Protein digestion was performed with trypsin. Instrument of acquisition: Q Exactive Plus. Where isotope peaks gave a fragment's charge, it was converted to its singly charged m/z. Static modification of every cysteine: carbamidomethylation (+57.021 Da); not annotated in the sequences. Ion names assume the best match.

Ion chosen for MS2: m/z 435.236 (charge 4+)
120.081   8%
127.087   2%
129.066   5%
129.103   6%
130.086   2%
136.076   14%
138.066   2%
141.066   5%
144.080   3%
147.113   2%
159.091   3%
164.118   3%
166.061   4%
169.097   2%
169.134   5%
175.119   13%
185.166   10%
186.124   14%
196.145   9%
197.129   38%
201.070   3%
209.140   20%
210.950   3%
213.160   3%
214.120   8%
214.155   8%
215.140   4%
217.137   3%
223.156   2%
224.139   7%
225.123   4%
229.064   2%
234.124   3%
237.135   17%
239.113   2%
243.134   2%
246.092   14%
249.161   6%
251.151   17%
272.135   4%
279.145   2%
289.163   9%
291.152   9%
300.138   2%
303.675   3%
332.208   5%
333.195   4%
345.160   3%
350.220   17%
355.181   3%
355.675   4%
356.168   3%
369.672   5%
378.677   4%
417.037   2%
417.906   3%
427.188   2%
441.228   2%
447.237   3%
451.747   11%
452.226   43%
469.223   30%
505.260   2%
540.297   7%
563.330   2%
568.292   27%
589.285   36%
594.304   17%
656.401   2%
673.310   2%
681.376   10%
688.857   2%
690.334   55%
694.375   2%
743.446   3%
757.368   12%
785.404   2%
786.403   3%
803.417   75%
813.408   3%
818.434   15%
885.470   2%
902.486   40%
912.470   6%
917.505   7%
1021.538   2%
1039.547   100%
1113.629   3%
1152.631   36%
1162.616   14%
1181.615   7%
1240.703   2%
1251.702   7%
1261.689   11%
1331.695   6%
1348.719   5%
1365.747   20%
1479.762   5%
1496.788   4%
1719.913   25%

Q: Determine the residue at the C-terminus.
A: It is arginine (R).

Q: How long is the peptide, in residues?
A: 14 residues.

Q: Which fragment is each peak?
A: [(175.119, "y1"), (289.163, "y2"), (452.226, "y3"), (589.285, "y4"), (690.334, "y5"), (803.417, "y6"), (902.486, "y7"), (451.747, "y7++"), (1039.547, "y8"), (1152.631, "y9"), (1251.702, "y10"), (417.906, "y10+++"), (1365.747, "y11"), (1496.788, "y12"), (272.135, "y2-NH3"), (673.310, "y5-NH3"), (785.404, "y6-H2O"), (1021.538, "y8-H2O"), (1348.719, "y11-NH3"), (1479.762, "y12-NH3"), (224.139, "b2-H2O"), (225.123, "b2-NH3"), (355.181, "b3-H2O"), (356.168, "b3-NH3"), (469.223, "b4-H2O"), (568.292, "b5-H2O"), (681.376, "b6-H2O"), (818.434, "b7-H2O"), (917.505, "b8-H2O"), (214.155, "a2"), (185.166, "internal VL-CO"), (186.124, "internal NV-CO"), (197.129, "internal IT-H2O"), (209.140, "internal HV-CO"), (213.160, "internal VL"), (214.120, "internal NV"), (215.140, "internal IT"), (223.156, "internal LH-CO"), (237.135, "internal HV"), (239.113, "internal TH"), (246.092, "internal MN"), (251.151, "internal LH"), (345.160, "internal MNV"), (350.220, "internal VLH"), (136.076, "Y immonium")]

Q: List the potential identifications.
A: QLMNVLHVITHYNR 99%

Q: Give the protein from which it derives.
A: Alpha-1,4 glucan phosphorylase (TUM16652_09080, A0ABD0BQP2), residues 558 to 571; number of other genes with the same peptide: 7.

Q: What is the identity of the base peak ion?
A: Identity of m/z 1039.547: y8 - the last 8 residues (HVITHYNR), charge 1+.

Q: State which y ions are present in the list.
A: y1, y2, y3, y4, y5, y6, y7, y8, y9, y10, y11 and y12.

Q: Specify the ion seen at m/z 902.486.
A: The identity of the m/z 902.486 peak is y7: the last 7 residues (VITHYNR), charge 1+.